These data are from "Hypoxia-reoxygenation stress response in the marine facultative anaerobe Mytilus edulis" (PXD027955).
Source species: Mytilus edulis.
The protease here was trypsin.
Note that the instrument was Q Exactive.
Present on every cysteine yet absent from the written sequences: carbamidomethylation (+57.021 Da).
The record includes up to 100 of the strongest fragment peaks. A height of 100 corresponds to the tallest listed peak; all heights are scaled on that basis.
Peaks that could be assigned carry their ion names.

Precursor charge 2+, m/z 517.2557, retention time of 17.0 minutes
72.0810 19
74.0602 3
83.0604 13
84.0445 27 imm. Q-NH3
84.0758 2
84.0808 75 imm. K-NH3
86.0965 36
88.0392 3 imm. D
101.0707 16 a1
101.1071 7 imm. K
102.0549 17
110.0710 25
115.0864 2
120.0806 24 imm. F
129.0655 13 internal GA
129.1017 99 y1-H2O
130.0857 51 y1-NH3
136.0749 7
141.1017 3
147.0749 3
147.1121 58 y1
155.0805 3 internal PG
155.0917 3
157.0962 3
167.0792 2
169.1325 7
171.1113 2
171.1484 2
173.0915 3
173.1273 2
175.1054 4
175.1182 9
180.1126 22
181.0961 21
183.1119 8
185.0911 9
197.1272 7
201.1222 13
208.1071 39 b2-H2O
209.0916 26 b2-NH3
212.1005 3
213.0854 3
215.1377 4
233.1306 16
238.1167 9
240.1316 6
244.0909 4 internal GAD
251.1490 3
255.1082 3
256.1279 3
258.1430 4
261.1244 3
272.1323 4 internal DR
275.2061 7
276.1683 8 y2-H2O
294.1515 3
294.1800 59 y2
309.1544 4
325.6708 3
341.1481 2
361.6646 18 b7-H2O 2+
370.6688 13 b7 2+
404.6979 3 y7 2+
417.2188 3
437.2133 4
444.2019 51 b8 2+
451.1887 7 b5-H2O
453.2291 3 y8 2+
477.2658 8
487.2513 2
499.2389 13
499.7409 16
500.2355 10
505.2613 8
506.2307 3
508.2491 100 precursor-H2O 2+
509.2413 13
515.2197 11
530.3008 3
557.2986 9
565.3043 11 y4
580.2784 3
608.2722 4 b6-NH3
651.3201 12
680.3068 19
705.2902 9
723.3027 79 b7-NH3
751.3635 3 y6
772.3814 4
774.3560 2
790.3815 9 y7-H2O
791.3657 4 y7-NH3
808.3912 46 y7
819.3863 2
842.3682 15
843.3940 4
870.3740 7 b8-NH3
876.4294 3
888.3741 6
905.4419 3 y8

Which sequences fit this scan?
QPGADRDFK (0.98)

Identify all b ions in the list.
b7 and b8.